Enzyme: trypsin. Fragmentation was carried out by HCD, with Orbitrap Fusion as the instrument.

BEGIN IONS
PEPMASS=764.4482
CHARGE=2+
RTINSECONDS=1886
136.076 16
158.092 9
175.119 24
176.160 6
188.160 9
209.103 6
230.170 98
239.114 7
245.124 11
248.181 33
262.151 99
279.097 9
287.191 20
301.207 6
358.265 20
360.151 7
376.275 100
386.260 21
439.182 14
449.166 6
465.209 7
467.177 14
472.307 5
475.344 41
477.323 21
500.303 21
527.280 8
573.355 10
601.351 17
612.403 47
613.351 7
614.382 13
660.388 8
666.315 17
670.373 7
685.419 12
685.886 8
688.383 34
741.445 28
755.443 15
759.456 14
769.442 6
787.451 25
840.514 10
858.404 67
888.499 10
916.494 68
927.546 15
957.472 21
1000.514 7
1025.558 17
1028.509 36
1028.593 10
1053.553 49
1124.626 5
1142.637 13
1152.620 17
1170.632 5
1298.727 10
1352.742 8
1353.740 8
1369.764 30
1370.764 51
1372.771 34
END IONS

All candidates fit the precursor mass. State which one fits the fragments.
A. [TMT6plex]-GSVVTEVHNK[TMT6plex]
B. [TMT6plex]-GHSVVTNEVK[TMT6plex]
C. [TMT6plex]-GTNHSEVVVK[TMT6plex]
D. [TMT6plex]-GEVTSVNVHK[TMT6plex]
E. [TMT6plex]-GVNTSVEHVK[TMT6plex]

E, [TMT6plex]-GVNTSVEHVK[TMT6plex].

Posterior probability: 99%
Peak assignments:
230.170	tag ion
287.191	b1
358.265	a2
376.275	y1
386.260	b2
472.307	a3
475.344	y2
500.303	b3
527.280	b8(2+)
573.355	a4
601.351	b4
612.403	y3
660.388	a5
670.373	b5-H2O
688.383	b5
741.445	y4
755.443	p-H2O(2+)
759.456	a6
769.442	b6-H2O
787.451	b6
840.514	y5
888.499	a7
916.494	b7
927.546	y6
1025.558	a8
1028.593	y7
1053.553	b8
1124.626	y8-H2O
1142.637	y8
1152.620	b9